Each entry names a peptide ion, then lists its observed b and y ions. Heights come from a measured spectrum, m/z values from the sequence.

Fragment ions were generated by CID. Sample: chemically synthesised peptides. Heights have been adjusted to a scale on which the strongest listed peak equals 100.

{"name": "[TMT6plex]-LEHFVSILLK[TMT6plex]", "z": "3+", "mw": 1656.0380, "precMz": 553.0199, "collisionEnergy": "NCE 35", "mz": [305.18, 376.28, 378.72, 428.25, 472.30, 489.36, 524.85, 528.31, 584.85, 602.44, 609.36, 641.39, 715.53, 756.42, 802.56, 855.49, 901.63], "intensity": [3, 72, 26, 49, 36, 91, 1, 44, 100, 46, 6, 50, 8, 3, 19, 3, 3], "label": ["b3²⁺", "y1", "b4²⁺", "b5²⁺", "b2", "y2", "y7²⁺", "b7²⁺", "b8²⁺", "y3", "b3", "b9²⁺", "y4", "b4", "y5", "b5", "y6"]}

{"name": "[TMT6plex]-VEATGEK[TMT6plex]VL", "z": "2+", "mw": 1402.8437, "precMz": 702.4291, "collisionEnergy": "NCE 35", "mz": [231.17, 329.24, 458.28, 529.32, 587.35, 588.43, 630.37, 636.88, 687.39, 717.47, 774.49, 816.43, 875.54, 946.58, 1075.62], "intensity": [1, 21, 40, 18, 100, 35, 16, 94, 8, 4, 22, 31, 26, 44, 45], "label": ["y2", "b1", "b2", "b3", "b7²⁺", "y3", "b4", "b8²⁺", "b5", "y4", "y5", "b6", "y6", "y7", "y8"]}

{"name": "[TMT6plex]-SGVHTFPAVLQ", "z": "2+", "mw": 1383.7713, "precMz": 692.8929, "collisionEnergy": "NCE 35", "mz": [260.16, 356.20, 429.74, 430.27, 456.75, 473.29, 478.26, 506.28, 513.78, 527.32, 563.32, 610.35, 619.86, 674.39, 711.40, 858.47, 912.49, 1026.56, 1125.63, 1238.71], "intensity": [4, 3, 5, 5, 2, 3, 4, 1, 35, 28, 100, 9, 81, 5, 7, 45, 1, 3, 9, 3], "label": ["y2", "b5²⁺", "b6²⁺", "y4", "y8²⁺", "b3", "b7²⁺", "y9²⁺", "b8²⁺", "y5", "b9²⁺", "b4", "b10²⁺", "y6", "b5", "b6", "y8", "b8", "b9", "b10"]}

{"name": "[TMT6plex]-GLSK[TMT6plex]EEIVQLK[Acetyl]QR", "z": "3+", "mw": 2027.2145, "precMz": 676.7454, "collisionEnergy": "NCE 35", "mz": [287.19, 303.18, 400.28, 422.79, 473.28, 487.31, 551.83, 586.37, 608.37, 657.91, 714.43, 721.93, 771.46, 778.48, 813.49, 814.98, 844.57, 863.53, 871.52, 926.58, 927.56, 973.61, 1055.62, 1102.65, 1184.66, 1215.73, 1314.80, 1442.86, 1555.95], "intensity": [7, 3, 8, 13, 27, 36, 91, 15, 69, 60, 28, 100, 7, 51, 36, 34, 1, 34, 14, 52, 69, 1, 17, 2, 6, 3, 3, 2, 2], "label": ["b1", "y2", "b2", "b4²⁺", "y3", "b3", "b6²⁺", "y4", "b7²⁺", "b8²⁺", "y5", "b9²⁺", "y10²⁺", "b10²⁺", "y6", "y11²⁺", "b4", "b11²⁺", "y12²⁺", "y7", "b12²⁺", "b5", "y8", "b6", "y9", "b7", "b8", "b9", "b10"]}

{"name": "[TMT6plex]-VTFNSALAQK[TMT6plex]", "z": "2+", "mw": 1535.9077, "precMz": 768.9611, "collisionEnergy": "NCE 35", "mz": [329.24, 376.28, 430.29, 504.33, 575.37, 577.35, 604.85, 688.46, 691.40, 759.49, 778.43, 846.52, 849.47, 960.57, 962.55, 1033.59, 1107.64, 1161.65, 1208.68], "intensity": [49, 47, 31, 46, 69, 24, 2, 48, 49, 41, 19, 49, 48, 45, 56, 40, 37, 27, 100], "label": ["b1", "y1", "b2", "y2", "y3", "b3", "y9²⁺", "y4", "b4", "y5", "b5", "y6", "b6", "y7", "b7", "b8", "y8", "b9", "y9"]}

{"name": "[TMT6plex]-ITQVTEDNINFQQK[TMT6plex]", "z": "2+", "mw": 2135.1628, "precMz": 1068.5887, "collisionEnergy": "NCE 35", "mz": [343.25, 376.28, 444.30, 504.33, 572.36, 632.39, 671.43, 772.48, 779.46, 846.94, 893.50, 901.52, 1006.59, 1016.55, 1120.63, 1130.59, 1235.66, 1243.67, 1357.72, 1364.70, 1465.75, 1504.78, 1564.82, 1632.84, 1692.88, 1760.90, 1793.92], "intensity": [15, 17, 10, 18, 37, 20, 41, 23, 28, 1, 60, 27, 12, 100, 99, 25, 32, 27, 15, 23, 55, 14, 16, 12, 7, 6, 24], "label": ["b1", "y1", "b2", "y2", "b3", "y3", "b4", "b5", "y4", "y12²⁺", "y5", "b6", "y6", "b7", "y7", "b8", "y8", "b9", "b10", "y9", "y10", "b11", "y11", "b12", "y12", "b13", "y13"]}